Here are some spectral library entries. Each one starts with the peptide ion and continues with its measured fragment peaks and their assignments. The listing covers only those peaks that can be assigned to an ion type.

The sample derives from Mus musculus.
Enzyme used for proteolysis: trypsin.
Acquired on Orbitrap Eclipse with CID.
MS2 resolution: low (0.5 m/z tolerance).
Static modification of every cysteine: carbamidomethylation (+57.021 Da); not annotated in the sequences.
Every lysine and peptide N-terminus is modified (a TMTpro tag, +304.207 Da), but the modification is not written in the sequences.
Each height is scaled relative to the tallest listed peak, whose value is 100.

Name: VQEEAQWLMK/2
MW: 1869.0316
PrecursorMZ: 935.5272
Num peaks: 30
376.36 13 a(1)
404.34 34 b(1)
451.28 60 y(1)
452.25 8 y(1) isotope
532.18 10 b(2)
564.29 7 y(2)-H2O
582.34 44 y(2)
695.38 40 y(3)
790.30 26 b(4)
861.35 25 b(5)
881.47 47 y(4)
926.72 19 precursor-H2O²⁺
961.51 8 a(6)
989.48 56 b(6)
990.64 12 b(6) isotope
992.48 15 y(5)-NH3
1009.52 9 y(5)
1080.60 38 y(6)
1081.49 9 y(6) isotope
1147.54 9 a(7)
1175.65 43 b(7)
1176.72 28 b(7) isotope
1209.57 20 y(7)
1288.82 100 b(8)
1338.72 17 y(8)
1419.70 49 b(9)
1420.75 12 b(9) isotope
1448.67 8 y(9)-H2O
1466.64 46 y(9)
1467.47 16 y(9) isotope
Confidence: secure, 99%

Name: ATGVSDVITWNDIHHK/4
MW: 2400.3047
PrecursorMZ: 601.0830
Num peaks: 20
451.35 44 y(1)
452.38 8 y(1) isotope
524.35 21 b(8)²⁺
534.38 50 b(3)
565.88 9 b(9)-H2O²⁺
574.98 31 b(9)²⁺
627.48 93 y(7)²⁺
633.31 23 b(4)
634.27 9 b(4) isotope
676.29 12 y(15)³⁺
678.35 99 y(8)²⁺
720.44 32 b(5)
725.50 12 y(3)
734.29 100 y(9)²⁺
784.01 6 y(10)²⁺
817.38 9 b(6)-H2O
835.37 43 b(6)
836.32 11 b(6) isotope
885.10 7 y(12)²⁺
934.62 27 b(7) or y(13)²⁺
Confidence: secure, 99%

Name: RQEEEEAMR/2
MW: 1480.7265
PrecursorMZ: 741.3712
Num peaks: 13
377.24 24 y(3)
461.31 15 b(1)
506.21 15 y(4)
635.36 15 y(5)
718.38 29 b(3)
732.48 53 precursor-H2O²⁺
764.24 19 y(6)
847.35 55 b(4)
976.50 30 b(5)
1003.55 8 y(8)-H2O
1105.65 56 b(6)
1176.60 9 b(7)
1307.70 100 b(8)
Confidence: secure, 99%

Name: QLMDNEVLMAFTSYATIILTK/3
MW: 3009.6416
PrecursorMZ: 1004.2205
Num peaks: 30
451.31 29 y(1)
452.21 4 y(1) isotope
552.37 29 y(2)
553.41 3 y(2) isotope
665.39 14 y(3)
666.39 3 y(3) isotope
725.41 5 b(10)²⁺
778.47 26 y(4)
798.82 5 b(11)²⁺
849.48 11 b(12)²⁺
884.12 9 b(13)-H2O²⁺
965.49 15 b(14)-H2O²⁺
1045.67 4 y(7)-H2O
1051.70 20 b(16)-H2O²⁺
1060.63 9 b(16)²⁺
1063.67 3 y(7)
1064.69 3 y(7) isotope
1108.05 100 b(17)-H2O²⁺
1110.12 7 y(17)²⁺
1117.33 14 b(17)²⁺
1134.43 4 b(7)
1164.54 4 b(18)-H2O²⁺
1173.86 98 b(18)²⁺
1230.31 56 b(19)²⁺
1247.60 3 b(8)
1271.67 6 b(20)-H2O²⁺
1280.82 85 b(20)²⁺
1378.75 3 b(9)
1449.56 4 b(10)
1596.78 3 b(11)
Confidence: secure, 99%

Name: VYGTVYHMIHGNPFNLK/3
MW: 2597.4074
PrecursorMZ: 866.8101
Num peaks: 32
404.28 6 b(1)
451.29 14 y(1)
616.05 23 y(8)²⁺
628.59 44 b(8)²⁺
678.37 10 y(3)
684.98 33 b(9)²⁺
782.30 12 b(11)²⁺
824.41 9 b(5)
825.41 20 y(4)
839.41 100 b(12)²⁺
888.18 12 y(12)²⁺
904.58 5 y(5)-H2O
922.48 55 y(5)
923.51 25 y(5) isotope
961.26 9 b(14)²⁺
987.47 13 b(6)
988.41 9 b(6) isotope
1016.73 11 y(15)²⁺
1036.56 10 y(6)
1037.63 6 y(6) isotope
1074.81 23 b(16)²⁺
1075.51 8 y(7)-H2O
1093.58 29 y(7)
1094.55 22 y(7) isotope
1098.42 34 y(16)²⁺
1124.50 9 b(7)
1125.62 5 b(7) isotope
1230.66 15 y(8)
1231.67 14 y(8) isotope
1255.61 6 b(8)
1368.69 13 b(9)
1369.69 14 b(9) isotope
Confidence: secure, 99%